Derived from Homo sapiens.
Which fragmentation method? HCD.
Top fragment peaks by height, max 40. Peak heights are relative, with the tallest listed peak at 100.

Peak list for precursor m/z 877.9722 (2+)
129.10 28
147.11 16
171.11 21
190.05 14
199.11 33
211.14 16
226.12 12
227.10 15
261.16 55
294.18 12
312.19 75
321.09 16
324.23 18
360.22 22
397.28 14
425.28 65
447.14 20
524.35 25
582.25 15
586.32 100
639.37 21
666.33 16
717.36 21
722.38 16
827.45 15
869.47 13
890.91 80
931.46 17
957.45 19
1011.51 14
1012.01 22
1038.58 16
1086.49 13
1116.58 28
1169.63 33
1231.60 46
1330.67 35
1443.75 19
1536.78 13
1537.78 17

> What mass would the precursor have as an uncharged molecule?
1753.930 Da, from (m/z − 1.00728) × 2.

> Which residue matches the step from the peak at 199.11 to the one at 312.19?
They sit 113.08 apart, and that matches leucine or isoleucine (L/I) (residue mass 113.08).

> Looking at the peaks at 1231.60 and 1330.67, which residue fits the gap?
Peak-to-peak difference 99.07; matches valine (V), residue mass 99.07.

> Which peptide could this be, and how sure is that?
TPILVDGKDVMPEVNK
How sure: firm
Runners-up: none

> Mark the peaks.
147.11 [y1], 261.16 [y2], 360.22 [y3], 586.32 [y5], 717.36 [y6], 931.46 [y8], 1116.58 [y10], 1231.60 [y11], 1330.67 [y12], 1443.75 [y13], 722.38 [y13++], 827.45 [y15++], 199.11 [b2], 312.19 [b3], 425.28 [b4], 524.35 [b5], 639.37 [b6], 1038.58 [b10], 1169.63 [b11], 129.10 [y1-H2O], 294.18 [b3-H2O], 171.11 [a2], 397.28 [a4], 211.14 [internal-PI], 227.10 [internal-PE], 324.23 [internal-PIL]

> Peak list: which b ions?
b2, b3, b4, b5, b6, b10 and b11.

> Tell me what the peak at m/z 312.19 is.
The peak at m/z 312.19 is the ion b3, which here means the first 3 residues (TPI), charge 1+.